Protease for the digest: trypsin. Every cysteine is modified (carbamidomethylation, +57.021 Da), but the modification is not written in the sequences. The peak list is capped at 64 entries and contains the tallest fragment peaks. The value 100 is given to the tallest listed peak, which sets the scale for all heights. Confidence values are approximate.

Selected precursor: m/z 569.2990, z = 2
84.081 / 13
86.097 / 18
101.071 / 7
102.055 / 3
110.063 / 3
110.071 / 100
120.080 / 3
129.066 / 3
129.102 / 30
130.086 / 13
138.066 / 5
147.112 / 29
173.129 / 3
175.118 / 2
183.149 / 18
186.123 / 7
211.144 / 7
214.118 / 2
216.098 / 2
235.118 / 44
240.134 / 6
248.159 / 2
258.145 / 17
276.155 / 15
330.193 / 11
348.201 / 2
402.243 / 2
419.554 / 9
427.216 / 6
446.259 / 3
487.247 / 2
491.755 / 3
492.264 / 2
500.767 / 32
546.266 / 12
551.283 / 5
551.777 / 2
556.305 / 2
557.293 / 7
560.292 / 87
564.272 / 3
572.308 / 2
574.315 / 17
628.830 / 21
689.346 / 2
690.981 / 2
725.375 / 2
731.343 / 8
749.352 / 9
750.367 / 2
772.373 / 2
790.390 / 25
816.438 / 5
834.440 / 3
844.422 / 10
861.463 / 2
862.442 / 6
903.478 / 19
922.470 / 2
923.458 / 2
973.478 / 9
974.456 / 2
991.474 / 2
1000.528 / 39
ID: HPLTDQGIEK (99%)
Elemental formula: C49H80N14O17
Intensity explained: 86%
Cleavages seen: 9 of 9
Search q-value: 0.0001
Measured neutral mass: 1136.583 Da
Order not shown by the fragments: none
Peak assignments: 147.112 [y1]; 276.155 [y2]; 446.259 [y4]; 574.315 [y5]; 689.346 [y6]; 790.390 [y7]; 903.478 [y8]; 1000.528 [y9]; 500.767 [y9^2+]; 235.118 [b2]; 348.201 [b3]; 564.272 [b5]; 749.352 [b7]; 862.442 [b8]; 991.474 [b9]; 129.102 [y1-H2O]; 130.086 [y1-NH3]; 258.145 [y2-H2O]; 556.305 [y5-H2O]; 557.293 [y5-NH3]; 772.373 [y7-H2O]; 491.755 [y9-H2O^2+]; 330.193 [b3-H2O]; 546.266 [b5-H2O]; 731.343 [b7-H2O]; 844.422 [b8-H2O]; 973.478 [b9-H2O]; 974.456 [b9-NH3]; 834.440 [a8]; 560.292 [precursor-H2O^2+]; 183.149 [PL-CO internal]; 211.144 [PL internal]; 427.216 [PLTD internal]; 84.081 [imm. K-NH3]; 86.097 [imm. L/I]; 101.071 [imm. Q]; 102.055 [imm. E]; 110.071 [imm. H]